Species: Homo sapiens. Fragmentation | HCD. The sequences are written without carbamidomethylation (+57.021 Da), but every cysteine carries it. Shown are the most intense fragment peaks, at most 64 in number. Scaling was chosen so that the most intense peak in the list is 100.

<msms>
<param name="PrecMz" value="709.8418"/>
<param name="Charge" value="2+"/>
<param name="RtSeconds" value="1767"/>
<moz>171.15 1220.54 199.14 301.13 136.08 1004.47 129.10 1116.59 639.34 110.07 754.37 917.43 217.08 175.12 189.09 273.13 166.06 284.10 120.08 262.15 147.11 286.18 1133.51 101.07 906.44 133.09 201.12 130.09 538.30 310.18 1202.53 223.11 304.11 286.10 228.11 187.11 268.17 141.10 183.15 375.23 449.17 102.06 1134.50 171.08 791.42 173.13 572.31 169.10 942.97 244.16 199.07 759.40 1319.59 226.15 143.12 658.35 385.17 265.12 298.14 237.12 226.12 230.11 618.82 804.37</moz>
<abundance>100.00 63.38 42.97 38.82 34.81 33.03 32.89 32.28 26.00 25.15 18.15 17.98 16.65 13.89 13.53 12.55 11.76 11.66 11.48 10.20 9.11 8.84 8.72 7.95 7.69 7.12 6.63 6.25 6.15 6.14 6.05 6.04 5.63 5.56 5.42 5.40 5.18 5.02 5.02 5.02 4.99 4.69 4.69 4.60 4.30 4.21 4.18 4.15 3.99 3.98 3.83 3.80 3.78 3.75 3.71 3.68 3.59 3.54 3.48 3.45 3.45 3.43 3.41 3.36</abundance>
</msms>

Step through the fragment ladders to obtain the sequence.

Precursor m/z = 709.8418, charge = 2+, neutral mass = 1417.669 Da.

Starting from water plus a proton (19.018), the y series reads from the C-terminus:
y1 175.12: +156.10 = R
y2 262.15: +87.03 = S
y3 375.23: +113.08 = L/I
y4 538.30: +163.07 = Y
y5 639.34: +101.04 = T
y6 754.37: +115.03 = D
y7 917.43: +163.06 = Y
y8 1004.47: +87.04 = S
y9 1133.51: +129.04 = E
y10 1220.54: +87.03 = S
Final y -> MH+: 198.14 = possibly V + V

From a start of one proton (1.007), the b ions read from the N-terminal end:
b2 199.14: +198.13 = possibly V + V
b3 286.18: +87.04 = S

From these steps alone: {198.13}SESYDTYLSR. Mass does not tell L from I, so L stands for either.

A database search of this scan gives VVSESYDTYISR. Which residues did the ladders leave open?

The gap of 198.13 is VV, calculated 198.137.
The whole peptide comes to 1417.673 Da, against 1417.669 measured.

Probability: 99%
Annotation: 102.06 immonium E | 136.08 immonium Y | 169.10 int(VS-H2O) | 171.15 a2 | 173.13 int(IS-CO) | 175.12 y1 | 187.11 int(VS) | 189.09 int(SE-CO) | 199.07 int(SE-H2O) | 199.14 b2 | 201.12 int(IS) | 217.08 int(SE) | 237.12 int(TY-CO) | 262.15 y2 | 265.12 int(TY) | 268.17 b3-H2O | 286.10 int(SES-H2O) | 286.18 b3 | 304.11 int(SES) | 375.23 y3 | 538.30 y4 | 639.34 y5 | 754.37 y6 | 917.43 y7 | 1004.47 y8 | 1133.51 y9 | 1202.53 y10-H2O | 1220.54 y10